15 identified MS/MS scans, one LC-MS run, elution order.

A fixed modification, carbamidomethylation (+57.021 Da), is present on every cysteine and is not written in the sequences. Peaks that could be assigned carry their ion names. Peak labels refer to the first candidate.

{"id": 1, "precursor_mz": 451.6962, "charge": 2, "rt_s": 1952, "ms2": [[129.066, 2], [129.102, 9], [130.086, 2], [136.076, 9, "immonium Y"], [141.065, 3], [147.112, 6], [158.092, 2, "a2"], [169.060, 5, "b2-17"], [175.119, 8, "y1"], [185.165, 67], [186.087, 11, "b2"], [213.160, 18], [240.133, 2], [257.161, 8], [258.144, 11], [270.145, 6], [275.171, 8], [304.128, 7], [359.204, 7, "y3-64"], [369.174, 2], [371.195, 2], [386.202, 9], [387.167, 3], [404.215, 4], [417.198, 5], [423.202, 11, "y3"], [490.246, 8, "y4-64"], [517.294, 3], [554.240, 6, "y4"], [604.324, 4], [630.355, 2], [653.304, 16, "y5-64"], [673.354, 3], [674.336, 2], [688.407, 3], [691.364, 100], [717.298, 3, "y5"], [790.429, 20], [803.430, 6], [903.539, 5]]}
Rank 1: ANYMTM[Oxidation]R (85%) or none of these (15%)
Mods: oxidation on M6; Protein: Dynein axonemal heavy chain 7 (Dhc36C, A0A6H2EJG3); Species: Drosophila melanogaster; Precursor neutral mass: 901.378 Da

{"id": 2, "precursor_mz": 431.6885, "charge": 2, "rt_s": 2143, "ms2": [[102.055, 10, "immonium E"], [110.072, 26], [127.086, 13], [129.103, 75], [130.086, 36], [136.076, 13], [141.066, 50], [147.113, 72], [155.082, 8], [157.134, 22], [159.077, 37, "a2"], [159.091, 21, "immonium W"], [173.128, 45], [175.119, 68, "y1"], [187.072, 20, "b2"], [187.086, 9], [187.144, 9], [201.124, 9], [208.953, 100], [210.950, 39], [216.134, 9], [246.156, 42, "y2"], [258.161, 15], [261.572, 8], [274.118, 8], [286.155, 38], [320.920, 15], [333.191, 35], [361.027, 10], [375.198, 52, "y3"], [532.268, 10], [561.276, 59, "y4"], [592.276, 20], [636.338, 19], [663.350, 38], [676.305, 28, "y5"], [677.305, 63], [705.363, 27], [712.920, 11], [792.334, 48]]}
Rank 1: ADDWEAR (98%)
Mods: none; Protein: Dynein, axonemal, heavy chain 3, isoform D (Dnah3, Q9VZ77); Species: Drosophila melanogaster; Precursor neutral mass: 861.362 Da

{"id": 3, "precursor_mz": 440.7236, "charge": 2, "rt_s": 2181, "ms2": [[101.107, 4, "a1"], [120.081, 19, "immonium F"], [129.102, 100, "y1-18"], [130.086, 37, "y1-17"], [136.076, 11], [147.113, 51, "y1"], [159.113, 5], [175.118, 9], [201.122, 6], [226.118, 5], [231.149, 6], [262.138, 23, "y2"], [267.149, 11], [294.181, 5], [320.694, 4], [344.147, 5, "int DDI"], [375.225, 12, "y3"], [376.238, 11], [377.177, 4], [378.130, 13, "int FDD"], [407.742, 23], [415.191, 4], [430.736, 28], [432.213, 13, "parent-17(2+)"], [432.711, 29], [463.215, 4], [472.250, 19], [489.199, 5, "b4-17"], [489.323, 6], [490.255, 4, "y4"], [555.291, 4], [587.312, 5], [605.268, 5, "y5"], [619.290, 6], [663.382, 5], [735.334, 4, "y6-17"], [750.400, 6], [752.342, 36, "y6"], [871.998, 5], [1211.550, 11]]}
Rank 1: KFDDIDK (99%)
Mods: none; Protein: Dynein-1, subspecies f (Dhc98D, Q9VAV5); Species: Drosophila melanogaster; Precursor neutral mass: 879.433 Da

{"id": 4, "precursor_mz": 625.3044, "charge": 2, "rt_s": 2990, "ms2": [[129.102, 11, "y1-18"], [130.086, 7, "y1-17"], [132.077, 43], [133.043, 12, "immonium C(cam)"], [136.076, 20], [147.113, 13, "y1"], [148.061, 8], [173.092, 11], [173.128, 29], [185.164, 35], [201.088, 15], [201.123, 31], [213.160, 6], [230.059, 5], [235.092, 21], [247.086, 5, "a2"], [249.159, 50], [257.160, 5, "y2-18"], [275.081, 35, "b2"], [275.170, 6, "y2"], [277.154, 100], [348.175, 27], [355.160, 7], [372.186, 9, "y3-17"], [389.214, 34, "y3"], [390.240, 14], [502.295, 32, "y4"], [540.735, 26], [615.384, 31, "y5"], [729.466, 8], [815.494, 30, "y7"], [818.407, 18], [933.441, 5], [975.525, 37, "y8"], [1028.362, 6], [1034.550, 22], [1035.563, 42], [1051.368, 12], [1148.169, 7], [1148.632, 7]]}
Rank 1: NCCSLLLNQK (99%)
Mods: only the fixed ones; Precursor neutral mass: 1248.594 Da

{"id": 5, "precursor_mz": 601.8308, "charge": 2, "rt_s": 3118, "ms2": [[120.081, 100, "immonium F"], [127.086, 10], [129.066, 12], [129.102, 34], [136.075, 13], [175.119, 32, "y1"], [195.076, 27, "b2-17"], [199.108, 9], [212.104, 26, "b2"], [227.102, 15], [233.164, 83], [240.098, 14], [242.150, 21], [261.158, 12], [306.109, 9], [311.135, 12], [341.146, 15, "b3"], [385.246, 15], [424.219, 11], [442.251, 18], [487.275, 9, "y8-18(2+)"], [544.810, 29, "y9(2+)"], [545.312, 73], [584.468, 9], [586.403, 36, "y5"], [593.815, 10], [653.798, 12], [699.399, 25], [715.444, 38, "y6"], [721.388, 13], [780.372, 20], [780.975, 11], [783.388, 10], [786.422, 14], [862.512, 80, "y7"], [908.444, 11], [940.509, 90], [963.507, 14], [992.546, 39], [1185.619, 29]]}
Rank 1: NPEFEAVIKR (99%)
Mods: none; Protein: Male fertility factor kl5 (kl-5, Q5LJN5); Species: Drosophila melanogaster; Precursor neutral mass: 1201.647 Da

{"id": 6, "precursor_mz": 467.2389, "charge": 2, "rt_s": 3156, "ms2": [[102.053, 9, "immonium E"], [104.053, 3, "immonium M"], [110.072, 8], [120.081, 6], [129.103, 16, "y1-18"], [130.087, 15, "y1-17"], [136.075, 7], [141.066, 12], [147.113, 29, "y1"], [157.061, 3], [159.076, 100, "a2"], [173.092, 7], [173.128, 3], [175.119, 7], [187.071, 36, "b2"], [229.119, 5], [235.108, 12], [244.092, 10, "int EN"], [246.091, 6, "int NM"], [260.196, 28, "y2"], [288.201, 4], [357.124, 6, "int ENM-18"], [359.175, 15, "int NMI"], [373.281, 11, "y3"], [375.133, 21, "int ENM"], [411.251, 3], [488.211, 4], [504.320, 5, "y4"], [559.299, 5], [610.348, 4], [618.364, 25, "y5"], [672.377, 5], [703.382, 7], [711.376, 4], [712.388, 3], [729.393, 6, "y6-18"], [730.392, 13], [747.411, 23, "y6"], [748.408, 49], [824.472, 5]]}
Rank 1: DAENMILK (99%)
Mods: none; Protein: Dynein heavy chain at 62B (Dhc62B, Q7KVA7); Species: Drosophila melanogaster; Precursor neutral mass: 932.463 Da

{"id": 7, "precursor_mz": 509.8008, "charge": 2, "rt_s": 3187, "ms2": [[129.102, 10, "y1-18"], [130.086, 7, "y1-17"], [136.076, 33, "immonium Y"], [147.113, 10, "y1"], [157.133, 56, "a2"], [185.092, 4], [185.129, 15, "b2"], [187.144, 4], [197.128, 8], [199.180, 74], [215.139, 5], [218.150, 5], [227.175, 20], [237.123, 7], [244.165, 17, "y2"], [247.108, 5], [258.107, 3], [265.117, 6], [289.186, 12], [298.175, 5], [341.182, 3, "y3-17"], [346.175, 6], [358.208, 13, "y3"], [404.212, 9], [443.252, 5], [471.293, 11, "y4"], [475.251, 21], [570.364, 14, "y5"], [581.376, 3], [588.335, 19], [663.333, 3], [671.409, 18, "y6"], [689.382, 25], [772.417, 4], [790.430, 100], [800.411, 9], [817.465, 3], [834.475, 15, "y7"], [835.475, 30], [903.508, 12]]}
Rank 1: AIYTVINPK (99%)
Mods: none; Protein: Dynein axonemal heavy chain 7 (Dhc36C, A0A6H2EJG3); Species: Drosophila melanogaster; Precursor neutral mass: 1017.587 Da

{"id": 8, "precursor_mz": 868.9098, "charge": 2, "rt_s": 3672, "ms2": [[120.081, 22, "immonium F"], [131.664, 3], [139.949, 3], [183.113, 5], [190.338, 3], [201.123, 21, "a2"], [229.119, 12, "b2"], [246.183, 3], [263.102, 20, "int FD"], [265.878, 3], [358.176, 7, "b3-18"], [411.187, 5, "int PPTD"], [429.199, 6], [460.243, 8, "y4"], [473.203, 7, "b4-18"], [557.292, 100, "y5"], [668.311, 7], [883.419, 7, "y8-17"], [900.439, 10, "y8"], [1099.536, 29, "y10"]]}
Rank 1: EVFDFAQTNQPPTDK (90%)
Mods: none; Protein: Dynein heavy chain at 16F (Dhc16F, Q9VWZ3); Species: Drosophila melanogaster; Precursor neutral mass: 1735.805 Da

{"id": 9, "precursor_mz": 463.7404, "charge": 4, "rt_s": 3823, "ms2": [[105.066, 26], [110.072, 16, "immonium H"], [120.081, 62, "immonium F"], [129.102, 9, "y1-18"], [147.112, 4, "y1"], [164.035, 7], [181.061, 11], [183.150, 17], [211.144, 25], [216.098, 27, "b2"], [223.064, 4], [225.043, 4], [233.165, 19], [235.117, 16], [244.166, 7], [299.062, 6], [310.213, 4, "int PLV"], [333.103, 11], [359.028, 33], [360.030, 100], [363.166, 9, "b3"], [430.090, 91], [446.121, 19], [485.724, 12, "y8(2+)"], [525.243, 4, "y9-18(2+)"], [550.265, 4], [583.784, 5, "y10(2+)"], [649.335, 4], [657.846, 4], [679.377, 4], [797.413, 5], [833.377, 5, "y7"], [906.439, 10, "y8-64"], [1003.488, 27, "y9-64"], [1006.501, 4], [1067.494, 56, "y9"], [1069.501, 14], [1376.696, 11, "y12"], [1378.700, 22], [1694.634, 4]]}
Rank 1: SQFLPLVPHATHEM[Oxidation]TK (99%)
Mods: oxidation on M14; Protein: Cilia- and flagella-associated protein 43 (Dmel\CG17687, Q9VU57); Species: Drosophila melanogaster; Precursor neutral mass: 1850.932 Da

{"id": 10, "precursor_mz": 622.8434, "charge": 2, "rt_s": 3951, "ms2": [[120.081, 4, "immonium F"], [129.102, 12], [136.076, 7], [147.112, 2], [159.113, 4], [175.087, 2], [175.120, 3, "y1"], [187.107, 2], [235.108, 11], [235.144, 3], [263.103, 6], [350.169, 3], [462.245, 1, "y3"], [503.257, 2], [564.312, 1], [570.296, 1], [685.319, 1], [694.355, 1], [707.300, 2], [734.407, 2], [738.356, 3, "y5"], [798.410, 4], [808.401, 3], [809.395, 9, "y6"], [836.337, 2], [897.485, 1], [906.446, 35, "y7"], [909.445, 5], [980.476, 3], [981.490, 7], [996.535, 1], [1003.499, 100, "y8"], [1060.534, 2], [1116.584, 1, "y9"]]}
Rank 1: KLPPAFETWR (99%)
Mods: none; Precursor neutral mass: 1243.672 Da
Looks chimeric with: SVYVIDYM[Oxidation]LK (2+), giving y1 147.112, b2 187.107, b3 350.169, y4 570.296, y5 685.319, y6 798.410, y8 1060.534

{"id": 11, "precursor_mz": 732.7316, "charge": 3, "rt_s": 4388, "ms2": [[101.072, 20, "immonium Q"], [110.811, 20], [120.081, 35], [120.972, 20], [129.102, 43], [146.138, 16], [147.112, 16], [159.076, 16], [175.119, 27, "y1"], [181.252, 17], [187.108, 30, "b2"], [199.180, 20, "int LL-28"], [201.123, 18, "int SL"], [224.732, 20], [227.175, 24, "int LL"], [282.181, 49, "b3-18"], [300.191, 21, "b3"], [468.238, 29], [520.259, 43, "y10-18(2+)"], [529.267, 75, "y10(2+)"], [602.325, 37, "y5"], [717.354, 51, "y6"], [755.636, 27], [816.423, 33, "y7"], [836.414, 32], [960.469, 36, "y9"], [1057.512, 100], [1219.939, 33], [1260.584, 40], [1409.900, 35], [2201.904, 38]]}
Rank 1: VSLLIDKLEQPGSVDLNAER (90%)
Mods: none; Precursor neutral mass: 2195.173 Da

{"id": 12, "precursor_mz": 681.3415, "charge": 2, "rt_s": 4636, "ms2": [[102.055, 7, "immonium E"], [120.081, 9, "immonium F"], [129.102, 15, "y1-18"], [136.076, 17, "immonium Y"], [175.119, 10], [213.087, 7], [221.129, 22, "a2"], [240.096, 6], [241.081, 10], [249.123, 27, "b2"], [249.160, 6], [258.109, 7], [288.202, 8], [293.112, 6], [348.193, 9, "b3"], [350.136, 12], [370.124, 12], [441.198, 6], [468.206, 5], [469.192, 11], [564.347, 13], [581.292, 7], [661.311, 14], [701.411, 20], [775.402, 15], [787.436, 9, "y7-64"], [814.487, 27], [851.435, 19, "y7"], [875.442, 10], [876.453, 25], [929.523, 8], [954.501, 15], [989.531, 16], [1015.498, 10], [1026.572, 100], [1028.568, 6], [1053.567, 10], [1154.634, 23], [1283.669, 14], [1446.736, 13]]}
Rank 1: TFVYPFAELM[Oxidation]K (90%)
Mods: oxidation on M10; Protein: Dynein heavy chain at 62B (Dhc62B, Q7KVA7); Species: Drosophila melanogaster; Precursor neutral mass: 1360.668 Da

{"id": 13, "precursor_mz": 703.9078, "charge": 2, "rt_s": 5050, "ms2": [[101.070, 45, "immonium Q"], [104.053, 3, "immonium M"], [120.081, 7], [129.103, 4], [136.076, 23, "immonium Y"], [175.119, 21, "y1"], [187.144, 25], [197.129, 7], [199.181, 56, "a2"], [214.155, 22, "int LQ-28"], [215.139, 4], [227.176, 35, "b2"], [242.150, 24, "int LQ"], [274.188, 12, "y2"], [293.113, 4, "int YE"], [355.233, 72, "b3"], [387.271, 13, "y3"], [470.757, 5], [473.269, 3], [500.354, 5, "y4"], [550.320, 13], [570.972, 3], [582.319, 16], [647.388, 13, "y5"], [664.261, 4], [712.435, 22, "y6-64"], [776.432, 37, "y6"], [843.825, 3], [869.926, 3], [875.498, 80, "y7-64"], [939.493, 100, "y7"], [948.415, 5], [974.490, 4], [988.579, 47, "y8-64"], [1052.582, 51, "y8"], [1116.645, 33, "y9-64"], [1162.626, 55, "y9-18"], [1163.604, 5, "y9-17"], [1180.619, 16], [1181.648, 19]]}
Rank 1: ILQIYEM[Oxidation]LLVR (99%)
Mods: oxidation on M7; Protein: Dynein, axonemal, heavy chain 3, isoform D (Dnah3, Q9VZ77); Species: Drosophila melanogaster; Precursor neutral mass: 1405.801 Da

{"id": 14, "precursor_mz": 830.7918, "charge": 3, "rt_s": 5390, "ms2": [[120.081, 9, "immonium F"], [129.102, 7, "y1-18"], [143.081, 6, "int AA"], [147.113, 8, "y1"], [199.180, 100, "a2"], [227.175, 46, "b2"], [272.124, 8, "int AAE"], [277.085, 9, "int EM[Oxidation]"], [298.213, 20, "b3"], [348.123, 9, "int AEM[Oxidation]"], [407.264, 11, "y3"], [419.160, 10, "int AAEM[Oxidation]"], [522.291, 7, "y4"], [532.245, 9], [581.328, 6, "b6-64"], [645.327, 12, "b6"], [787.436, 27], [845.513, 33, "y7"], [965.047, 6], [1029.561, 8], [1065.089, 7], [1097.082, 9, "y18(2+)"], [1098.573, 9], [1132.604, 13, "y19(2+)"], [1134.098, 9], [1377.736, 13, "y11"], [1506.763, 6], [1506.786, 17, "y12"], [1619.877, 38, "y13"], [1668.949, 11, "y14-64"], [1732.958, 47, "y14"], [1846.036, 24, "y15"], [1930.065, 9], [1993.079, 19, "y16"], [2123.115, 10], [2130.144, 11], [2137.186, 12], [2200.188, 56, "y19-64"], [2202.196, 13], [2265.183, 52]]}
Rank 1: LIAAEM[Oxidation]ILIEEQM[Oxidation]KPLLDFIK (99%)
Mods: oxidation on M6 and oxidation on M13; Protein: Male fertility factor kl5 (kl-5, Q5LJN5); Species: Drosophila melanogaster; Precursor neutral mass: 2489.354 Da

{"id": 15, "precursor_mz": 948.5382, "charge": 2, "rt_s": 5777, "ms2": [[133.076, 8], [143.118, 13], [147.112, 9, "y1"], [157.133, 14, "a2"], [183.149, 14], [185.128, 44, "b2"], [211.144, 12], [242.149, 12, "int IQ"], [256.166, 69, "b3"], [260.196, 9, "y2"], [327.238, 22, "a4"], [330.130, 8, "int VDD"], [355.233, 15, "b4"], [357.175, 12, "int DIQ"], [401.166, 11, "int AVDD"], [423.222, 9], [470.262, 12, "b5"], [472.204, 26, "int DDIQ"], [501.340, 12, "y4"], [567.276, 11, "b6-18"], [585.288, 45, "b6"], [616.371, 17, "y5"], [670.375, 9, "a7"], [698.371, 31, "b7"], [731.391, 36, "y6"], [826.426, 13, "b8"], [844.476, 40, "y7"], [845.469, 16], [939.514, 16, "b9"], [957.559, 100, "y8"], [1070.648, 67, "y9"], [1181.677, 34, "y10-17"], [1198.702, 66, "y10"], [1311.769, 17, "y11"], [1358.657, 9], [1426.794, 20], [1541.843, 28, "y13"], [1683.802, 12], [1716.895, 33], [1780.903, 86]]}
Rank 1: LAAVDDIQILLDDQIIK (99%)
Mods: none; Protein: Dynein axonemal heavy chain 7 (Dhc36C, A0A6H2EJG3); Species: Drosophila melanogaster; Precursor neutral mass: 1895.062 Da

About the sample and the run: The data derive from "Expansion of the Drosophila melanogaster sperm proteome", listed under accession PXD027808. Organism: Drosophila melanogaster. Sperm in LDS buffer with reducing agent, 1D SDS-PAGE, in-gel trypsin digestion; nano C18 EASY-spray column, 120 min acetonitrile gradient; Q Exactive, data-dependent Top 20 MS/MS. Sample conditions: strain: w1118; material: sperm from seminal vesicles; time: 7 days old; medium: cornmeal medium. enzyme=trypsin. Instrument | Q Exactive.